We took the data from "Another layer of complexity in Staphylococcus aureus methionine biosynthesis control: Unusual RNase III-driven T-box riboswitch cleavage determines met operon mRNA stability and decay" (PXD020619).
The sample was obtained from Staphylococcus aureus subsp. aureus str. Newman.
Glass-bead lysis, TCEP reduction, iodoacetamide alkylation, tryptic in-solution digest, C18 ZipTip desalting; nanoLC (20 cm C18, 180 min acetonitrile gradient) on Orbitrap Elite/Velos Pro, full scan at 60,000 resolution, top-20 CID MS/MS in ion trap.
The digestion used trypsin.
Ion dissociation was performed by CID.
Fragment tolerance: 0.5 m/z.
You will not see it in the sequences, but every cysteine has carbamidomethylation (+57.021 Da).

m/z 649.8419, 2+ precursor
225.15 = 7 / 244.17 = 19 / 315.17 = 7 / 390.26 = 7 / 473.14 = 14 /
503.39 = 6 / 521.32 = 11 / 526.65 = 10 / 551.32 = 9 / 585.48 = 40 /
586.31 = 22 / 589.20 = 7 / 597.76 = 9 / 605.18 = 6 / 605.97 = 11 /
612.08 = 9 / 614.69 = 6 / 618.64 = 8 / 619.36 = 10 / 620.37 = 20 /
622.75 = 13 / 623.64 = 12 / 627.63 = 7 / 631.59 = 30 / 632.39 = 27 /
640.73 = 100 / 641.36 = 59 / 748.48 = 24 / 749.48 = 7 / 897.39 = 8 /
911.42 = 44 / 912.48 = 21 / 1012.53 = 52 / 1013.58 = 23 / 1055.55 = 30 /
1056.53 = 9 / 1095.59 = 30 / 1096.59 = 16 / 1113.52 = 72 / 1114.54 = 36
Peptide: GKTTYQFASAPK
Match probability: 99%
PTMs: none
Elemental formula: C59H91N15O18
Calculated monoisotopic mass: 1297.6667 Da
Share of listed intensity explained: 63%
Backbone bonds with an ion: 9 of 11
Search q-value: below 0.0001
Protein match: Uncharacterized protein (NWMN_0585, A0A0H3KET4)
Organism: Staphylococcus aureus
Order not fixed by the main ion series: G1-K2, P11-K12
Annotated peaks: y2 = 244.17; y3 = 315.17; y5 = 473.14; b5 = 551.32; y6 = 620.37; precursor-H2O^2 = 640.73; y7 = 748.48; y7 iso1 = 749.48; b8 = 897.39; y8 = 911.42; y8 iso1 = 912.48; y9 = 1012.53; y9 iso1 = 1013.58; b10 = 1055.55; b10 iso1 = 1056.53; y10-H2O = 1095.59; y10-H2O iso1 = 1096.59; y10 = 1113.52; y10 iso1 = 1114.54